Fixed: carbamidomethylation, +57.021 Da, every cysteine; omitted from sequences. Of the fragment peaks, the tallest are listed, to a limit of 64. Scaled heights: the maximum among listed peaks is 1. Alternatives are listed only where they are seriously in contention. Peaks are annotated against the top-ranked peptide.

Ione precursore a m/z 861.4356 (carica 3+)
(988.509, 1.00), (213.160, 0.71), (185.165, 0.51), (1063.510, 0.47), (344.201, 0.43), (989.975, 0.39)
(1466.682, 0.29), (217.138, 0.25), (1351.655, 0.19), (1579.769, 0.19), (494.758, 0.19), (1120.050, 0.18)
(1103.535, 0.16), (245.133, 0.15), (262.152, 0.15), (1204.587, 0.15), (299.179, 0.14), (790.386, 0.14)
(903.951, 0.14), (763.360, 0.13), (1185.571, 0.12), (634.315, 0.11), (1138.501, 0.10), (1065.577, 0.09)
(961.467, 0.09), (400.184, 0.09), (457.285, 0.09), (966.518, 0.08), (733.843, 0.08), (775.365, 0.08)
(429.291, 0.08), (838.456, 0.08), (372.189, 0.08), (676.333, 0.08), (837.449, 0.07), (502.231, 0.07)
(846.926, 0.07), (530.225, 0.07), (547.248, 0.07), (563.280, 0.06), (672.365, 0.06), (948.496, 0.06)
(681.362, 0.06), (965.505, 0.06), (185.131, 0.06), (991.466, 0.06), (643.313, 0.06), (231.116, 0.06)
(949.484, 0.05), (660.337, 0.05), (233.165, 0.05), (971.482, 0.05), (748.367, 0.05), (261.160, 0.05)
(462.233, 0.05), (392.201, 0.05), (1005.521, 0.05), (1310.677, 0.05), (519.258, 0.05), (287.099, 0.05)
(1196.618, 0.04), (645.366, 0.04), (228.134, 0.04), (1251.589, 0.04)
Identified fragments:
mz,ion
262.152,y(2) +SR
462.233,y(4) +AE
563.280,y(5) +T
634.315,y(6) +A
763.360,y(7) +E
988.509,y(9) +PK
494.758,y(9)^2
1103.535,y(10) +D
1204.587,y(11) +T
1351.655,y(12) +F
676.333,y(12)^2
1466.682,y(13) +D
733.843,y(13)^2
1579.769,y(14) +L
790.386,y(14)^2
846.926,y(15)^2 +L
903.951,y(16)^2 +N
961.467,y(17)^2 +D
989.975,y(18)^2 +G
1063.510,y(19)^2 +F
1120.050,y(20)^2 +L
1185.571,y(21)^2 +M
213.160,b(2) +LV
344.201,b(3) +M
457.285,b(4) +L
971.482,y(9)-NH3
185.165,a(2)
429.291,a(4)
217.138,internal ML-CO
228.134,internal NL
231.116,internal VM
233.165,internal LF-CO
245.133,internal ML
261.160,internal LF
287.099,internal GDN
392.201,internal MLF
400.184,internal GDNL
Call: LVMLFGDNLLDFTDPKEATAESR
Conf.: 99%
Other candidates: none
Modified residues: none
Calculated mass: 2581.2734 Da
Precursor mass error: +4.5 ppm
Intensity explained: 80%
Bond coverage: 18 of 22
Observed mass: 2581.285 Da
Residues the ladder does not order: L1-V2, P15-K16, A20-E21, S22-R23

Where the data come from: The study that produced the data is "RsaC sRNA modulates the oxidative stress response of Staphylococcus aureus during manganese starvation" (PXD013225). The sample was taken from Staphylococcus aureus. Cytoplasmic protein extracts from cells grown 6 h, trypsin digestion, label-free spectral count nanoLC-MS/MS (TripleTOF 5600 or Q Exactive), in triplicate. The sample: material: cytoplasmic proteins; method: label-free nanoLC-MS/MS. The digest was prepared with trypsin.